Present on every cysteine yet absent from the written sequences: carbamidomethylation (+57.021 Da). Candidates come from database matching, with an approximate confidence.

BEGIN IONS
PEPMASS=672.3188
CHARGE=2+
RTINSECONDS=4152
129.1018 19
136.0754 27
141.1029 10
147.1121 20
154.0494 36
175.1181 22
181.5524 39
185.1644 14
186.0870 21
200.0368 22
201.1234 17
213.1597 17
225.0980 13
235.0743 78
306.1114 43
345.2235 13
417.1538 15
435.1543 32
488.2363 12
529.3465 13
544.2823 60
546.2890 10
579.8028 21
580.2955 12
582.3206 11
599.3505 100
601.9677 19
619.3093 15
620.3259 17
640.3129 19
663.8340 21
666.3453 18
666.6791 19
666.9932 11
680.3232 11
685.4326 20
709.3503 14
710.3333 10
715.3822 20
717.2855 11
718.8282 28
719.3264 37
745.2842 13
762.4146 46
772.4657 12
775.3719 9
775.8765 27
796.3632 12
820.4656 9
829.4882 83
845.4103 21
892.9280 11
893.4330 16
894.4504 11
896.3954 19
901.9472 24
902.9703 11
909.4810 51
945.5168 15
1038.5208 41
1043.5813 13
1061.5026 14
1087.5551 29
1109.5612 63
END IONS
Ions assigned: y1 +K (147.11) | y5 (599.35) | y6 +Y (762.41) | y7 +F (909.48) | y8 +E (1038.52) | y9 +A (1109.56) | b2 +SM[+15.9949] (235.07) | b3 +A (306.11) | b4 +E (435.15) | b6 +FY (745.28) | y1-H2O (129.10) | y5-NH3 (582.32) | a6 (717.29) | immonium Y (136.08)
Possible identities:
1) SM[+15.9949]AEFYPNLQK (prob. 99%)
Calculated monoisotopic mass: 1342.6227 Da
Bonds covered: 6 of 10
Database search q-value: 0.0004
Source protein: StAR-related lipid transfer protein 5 (Stard5, Q9EPQ7)
Residues: 196-206
Order taken from the database: S1-M2, P7-Q10
Likely interfering peptide: ATEDVGSGVALVAR (2+), giving y1 (175.12) | y3 (345.22) | y5 (529.35) | y7 (685.43) | y8 (772.47) | y9 (829.49) | y11 (1043.58)

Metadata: The biological material was derived from Mus musculus. Conditions of this sample: strain: immortalized bone-marrow-derived macrophages (iBMDM); material: cells; genotype: wild type; treatment: Pam3CSK4 priming then transfected Kdo2-lipid A (double stimulation); time: 6 h priming then 24 h transfection. Protease for the digest: trypsin. Acquisition details: instrument LTQ Orbitrap Elite, fragmentation HCD.